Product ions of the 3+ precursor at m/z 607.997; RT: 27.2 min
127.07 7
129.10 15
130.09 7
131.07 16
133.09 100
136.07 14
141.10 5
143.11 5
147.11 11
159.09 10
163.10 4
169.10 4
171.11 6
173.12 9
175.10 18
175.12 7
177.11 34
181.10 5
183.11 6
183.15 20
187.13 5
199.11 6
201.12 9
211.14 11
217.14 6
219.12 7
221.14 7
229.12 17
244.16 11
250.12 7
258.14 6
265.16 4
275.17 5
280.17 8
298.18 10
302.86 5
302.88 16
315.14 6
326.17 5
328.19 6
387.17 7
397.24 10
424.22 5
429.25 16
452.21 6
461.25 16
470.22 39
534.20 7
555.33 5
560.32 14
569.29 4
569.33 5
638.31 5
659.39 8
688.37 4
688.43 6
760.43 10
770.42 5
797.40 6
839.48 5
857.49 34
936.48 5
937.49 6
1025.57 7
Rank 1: LDVPISGDPAPTVVWQK
Confidence in the match: very high, 99%
PTMs: none
Share of listed intensity explained: 39%
Backbone bonds with an ion: 10 of 16
Observed mass: 1820.969 Da
Stretches of unproven order: L1-D2, P4-D8, P9-A10
Assignments:
127.07 7 unknown
129.10 15 y_1-H2O
130.09 7 y_1-NH3
131.07 16 unknown
133.09 100 unknown
136.07 14 unknown
141.10 5 unknown
143.11 5 unknown
147.11 11 y_1
159.09 10 immonium W
163.10 4 unknown
169.10 4 unknown
171.11 6 unknown
173.12 9 unknown
175.10 18 unknown
175.12 7 unknown
177.11 34 unknown
181.10 5 unknown
183.11 6 unknown
183.15 20 unknown
187.13 5 unknown
199.11 6 unknown
201.12 9 a_2
211.14 11 unknown
217.14 6 unknown
219.12 7 unknown
221.14 7 unknown
229.12 17 b_2
244.16 11 unknown
250.12 7 unknown
258.14 6 y_2-NH3
265.16 4 unknown
275.17 5 y_2
280.17 8 int(PIS-H2O)
298.18 10 int(PIS)
302.86 5 unknown
302.88 16 unknown
315.14 6 unknown
326.17 5 unknown
328.19 6 b_3
387.17 7 unknown
397.24 10 int(VPIS)
424.22 5 unknown
429.25 16 y_7²⁺
452.21 6 unknown
461.25 16 y_3
470.22 39 int(PISGD)
534.20 7 unknown
555.33 5 unknown
560.32 14 y_4
569.29 4 unknown
569.33 5 unknown
638.31 5 unknown
659.39 8 y_5
688.37 4 unknown
688.43 6 unknown
760.43 10 y_6
770.42 5 unknown
797.40 6 b_8
839.48 5 y_7-H2O
857.49 34 y_7
936.48 5 unknown
937.49 6 unknown
1025.57 7 y_9

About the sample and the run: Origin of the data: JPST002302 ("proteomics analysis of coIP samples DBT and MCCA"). The sample was taken from Mus musculus. Conditions of this sample: treatment: anti-DBT antibody pull-down. Protein cleavage by trypsin. Instrument: Q Exactive (fragmentation by HCD).